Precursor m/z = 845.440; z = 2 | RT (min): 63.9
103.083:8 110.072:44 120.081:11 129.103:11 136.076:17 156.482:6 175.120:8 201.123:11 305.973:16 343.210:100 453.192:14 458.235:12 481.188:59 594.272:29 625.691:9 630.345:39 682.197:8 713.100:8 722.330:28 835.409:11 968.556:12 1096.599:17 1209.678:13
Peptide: C[Pyro-carbamidomethyl]SIHLQLQGLVDPAR
Est. probability: 70%
Runners-up: something else, probability 30%
Assignments: Imm-H 110.072; y1 175.120; int SI 201.123; y3 343.210; a4 453.192; y4 458.235; b4 481.188; b5 594.272; b6 722.330; b7 835.409; y9 968.556; y10 1096.599

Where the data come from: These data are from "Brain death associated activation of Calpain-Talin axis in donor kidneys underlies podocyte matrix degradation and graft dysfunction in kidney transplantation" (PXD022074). Derived from Homo sapiens. Sample conditions: run type: fraction series; material: kidney cortex biopsy, pooled; fraction: gel slice 06. The proteins had been digested by trypsin. Which instrument? Q Exactive HF.